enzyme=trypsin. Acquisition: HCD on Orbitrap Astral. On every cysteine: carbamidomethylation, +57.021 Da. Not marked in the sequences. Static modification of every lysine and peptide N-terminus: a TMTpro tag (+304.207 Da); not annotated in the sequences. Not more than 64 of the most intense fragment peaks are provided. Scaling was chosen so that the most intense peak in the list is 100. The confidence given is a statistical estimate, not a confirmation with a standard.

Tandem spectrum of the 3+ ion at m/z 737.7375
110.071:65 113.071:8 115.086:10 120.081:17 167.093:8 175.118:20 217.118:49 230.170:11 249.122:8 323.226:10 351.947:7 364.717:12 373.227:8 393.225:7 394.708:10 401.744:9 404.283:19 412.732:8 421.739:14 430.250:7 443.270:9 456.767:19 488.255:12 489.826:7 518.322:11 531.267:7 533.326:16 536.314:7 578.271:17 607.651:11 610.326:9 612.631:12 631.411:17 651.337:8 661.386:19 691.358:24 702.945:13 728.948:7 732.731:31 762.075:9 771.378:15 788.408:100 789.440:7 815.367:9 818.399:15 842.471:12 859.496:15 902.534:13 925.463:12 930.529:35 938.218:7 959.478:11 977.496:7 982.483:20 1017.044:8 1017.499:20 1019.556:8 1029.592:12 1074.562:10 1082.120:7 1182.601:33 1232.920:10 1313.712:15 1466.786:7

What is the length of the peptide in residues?
Length: 20 residues.

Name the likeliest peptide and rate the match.
VNINGGAVSLGHPIGMSGAR
Assignment confidence: 99%

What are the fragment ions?
788.408 (y8), 110.071 (immonium H), 930.529 (b7), 1182.601 (y12), 691.358 (y7), 982.483 (y10), 175.118 (y1), 404.283 (b1), 578.271 (y6), 631.411 (b3), 859.496 (b6), 771.378 (y8-NH3), 902.534 (a7), 925.463 (y9), 842.471 (b6-NH3), 1029.592 (b8), 518.322 (b2), 394.708 (y8++)

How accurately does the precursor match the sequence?
Error in ppm: -0.4 (calculated m/z 737.7378).